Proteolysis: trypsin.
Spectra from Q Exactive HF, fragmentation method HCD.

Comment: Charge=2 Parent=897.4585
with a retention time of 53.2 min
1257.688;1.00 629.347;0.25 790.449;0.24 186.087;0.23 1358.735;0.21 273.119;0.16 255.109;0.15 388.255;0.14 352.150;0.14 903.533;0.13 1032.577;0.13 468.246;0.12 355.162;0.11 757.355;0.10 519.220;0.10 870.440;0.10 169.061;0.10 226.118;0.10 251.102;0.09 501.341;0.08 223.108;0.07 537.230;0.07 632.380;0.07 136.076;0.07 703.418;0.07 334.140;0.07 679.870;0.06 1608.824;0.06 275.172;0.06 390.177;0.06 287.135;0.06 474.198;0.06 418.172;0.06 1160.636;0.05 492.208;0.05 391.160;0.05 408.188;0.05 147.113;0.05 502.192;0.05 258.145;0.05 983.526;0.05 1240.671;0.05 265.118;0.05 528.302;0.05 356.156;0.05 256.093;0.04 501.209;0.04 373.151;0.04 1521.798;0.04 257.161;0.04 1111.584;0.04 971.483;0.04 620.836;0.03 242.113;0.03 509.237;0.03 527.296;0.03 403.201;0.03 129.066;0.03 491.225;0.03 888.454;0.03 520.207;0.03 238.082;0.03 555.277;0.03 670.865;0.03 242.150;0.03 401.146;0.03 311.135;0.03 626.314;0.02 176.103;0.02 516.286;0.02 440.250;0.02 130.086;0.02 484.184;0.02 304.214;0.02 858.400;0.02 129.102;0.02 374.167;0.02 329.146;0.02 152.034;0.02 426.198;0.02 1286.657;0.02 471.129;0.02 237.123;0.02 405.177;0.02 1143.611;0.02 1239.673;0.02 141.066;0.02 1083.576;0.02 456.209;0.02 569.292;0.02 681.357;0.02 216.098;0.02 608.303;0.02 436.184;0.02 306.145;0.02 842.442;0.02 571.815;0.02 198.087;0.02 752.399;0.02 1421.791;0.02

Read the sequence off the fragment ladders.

Precursor: m/z 897.4585; charge: 2+; neutral mass: 1792.902 Da.

Reading the y ions from the C-terminus, with water plus a proton (19.018) as the start:
y1 147.113: +128.095 = K
y2 275.172: +128.059 = Q
y3 388.255: +113.083 = L/I
y4 501.341: +113.086 = L/I
y5 632.380: +131.039 = M
y6 703.418: +71.038 = A
y7 790.449: +87.031 = S
y8 903.533: +113.084 = L/I
y9 1032.577: +129.044 = E
y10 1160.636: +128.059 = Q
y11 1257.688: +97.052 = P
y12 1358.735: +101.047 = T
y13 1521.798: +163.063 = Y
y14 1608.824: +87.026 = S
Gap between the last y ion and the whole peptide (MH+): 185.09 = a gap that could be A + N, or G + Q

b ions in order from the N-terminus, measured from a proton (1.007):
b2 186.087: +185.080 = a gap that could be A + N, or G + Q
b3 273.119: +87.032 = S
b4 436.184: +163.065 = Y
b5 537.230: +101.046 = T

Result: <185.080>SYTPQELSAMLLQK, incomplete where a mass is shown. Read L as L or I.

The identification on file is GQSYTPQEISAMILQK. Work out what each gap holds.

Gap 185.080 -> GQ (185.080)
Total: 1792.903 Da calculated, 1792.902 Da from the precursor.

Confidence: near certain
Marked peaks:
m/z 1257.688: y11
m/z 629.347: y11^2
m/z 790.449: y7
m/z 186.087: b2
m/z 1358.735: y12
m/z 273.119: b3
m/z 255.109: b3-H2O
m/z 388.255: y3
m/z 352.150: int. SYT
m/z 903.533: y8
m/z 1032.577: y9
m/z 468.246: int. PQEI
m/z 355.162: int. PQE
m/z 519.220: b5-H2O
m/z 169.061: b2-NH3
m/z 226.118: int. PQ
m/z 251.102: int. SY
m/z 501.341: y4
m/z 223.108: int. SY-CO
m/z 537.230: b5
m/z 632.380: y5
m/z 136.076: imm Y
m/z 703.418: y6
m/z 334.140: int. SYT-H2O
m/z 679.870: y12^2
m/z 1608.824: y14
m/z 275.172: y2
m/z 418.172: b4-H2O
m/z 1160.636: y10
m/z 408.188: a4
m/z 147.113: y1
m/z 258.145: y2-NH3
m/z 1240.671: y11-NH3
m/z 265.118: int. YT
m/z 256.093: b3-NH3
m/z 1521.798: y13
m/z 257.161: y2-H2O
m/z 620.836: y11-NH3^2
m/z 509.237: a5
m/z 403.201: int. ISAM
m/z 888.454: prec-H2O^2
m/z 520.207: b5-NH3
m/z 555.277: int. PQEIS
m/z 670.865: y12-H2O^2
m/z 242.150: int. LQ
m/z 626.314: int. PQEISA
m/z 130.086: y1-NH3
m/z 129.102: y1-H2O
m/z 237.123: int. YT-CO
m/z 1143.611: y10-NH3
m/z 1239.673: y11-H2O
m/z 456.209: int. TPQE
m/z 216.098: int. QS
m/z 436.184: b4
m/z 571.815: y10-H2O^2
m/z 198.087: int. QS-H2O
m/z 752.399: y13-H2O^2